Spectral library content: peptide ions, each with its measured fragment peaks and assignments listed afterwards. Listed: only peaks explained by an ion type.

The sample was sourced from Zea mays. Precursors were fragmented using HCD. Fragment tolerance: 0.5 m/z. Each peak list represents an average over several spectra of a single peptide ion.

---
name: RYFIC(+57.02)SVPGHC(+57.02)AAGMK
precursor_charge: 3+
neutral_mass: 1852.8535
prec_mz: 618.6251
mzs: [147.10,387.83,416.35,464.92,467.31,477.40,580.41,581.39,609.62,637.35,689.55,740.46,774.44,799.49,809.47,827.57,828.53,831.52,898.57,926.57,927.62,928.50,929.47]
intensities: [217,267,110,748,328,116,312,113,117,272,122,149,165,264,415,651,243,218,529,363,205,999,377]
ann: ["y1","y7^2","y8^2","y9^2","b3","y5","b4","b4+i","b10^2","y6","b11^2","b5","y7","a6","b6-H2O","b6","b6+i","y8","a7","b7","b7+i","y9","y9+i"]
Probability: 0.99

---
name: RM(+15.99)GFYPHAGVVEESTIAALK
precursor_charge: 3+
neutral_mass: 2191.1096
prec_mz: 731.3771
mzs: [120.15,147.10,260.12,402.23,453.21,488.79,566.88,616.39,671.27,961.44,1060.51,1216.63]
intensities: [449,497,361,463,965,529,718,583,999,374,376,386]
ann: ["imm(F)","y1","y2","y4","b7^2","b8^2","b10^2","y6","b5","y9","y10","y12"]
Probability: 0.99

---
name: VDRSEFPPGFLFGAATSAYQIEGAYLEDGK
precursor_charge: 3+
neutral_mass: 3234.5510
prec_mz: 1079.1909
mzs: [129.28,136.07,215.26,371.24,448.32,561.41,724.55,734.45,735.55,796.68,847.10,852.55,853.52,981.55,982.65,1071.66,1094.69,1132.71,1245.67,1246.74,1385.86,1386.83,1392.77,1543.86]
intensities: [710,471,342,399,364,464,618,999,338,440,341,810,422,764,420,379,579,445,514,348,419,335,352,340]
ann: ["y1-H2O","imm(Y)","b2","b3","y4","y5","y6","b6","b6+i","b15^2","b16^2","y8","y8+i","y9","y9+i","b20^2","y10","b10","b11","b11+i","y12","y12+i","b12","y14"]
Probability: 0.99

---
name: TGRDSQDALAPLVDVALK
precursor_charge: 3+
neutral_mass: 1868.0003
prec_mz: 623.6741
mzs: [147.16,380.65,416.36,517.42,644.49,831.46,832.48,854.63,855.62,916.54,925.66,944.54,945.52,987.60,1015.58,1016.55,1038.74]
intensities: [74,170,254,40,313,828,264,999,366,126,211,271,101,166,363,136,55]
ann: ["y1","b7^2","b8^2","b5","y6","b8","b8+i","y8","y8+i","a9","y9","b9","b9+i","a10","b10","b10+i","y10"]
Probability: 0.99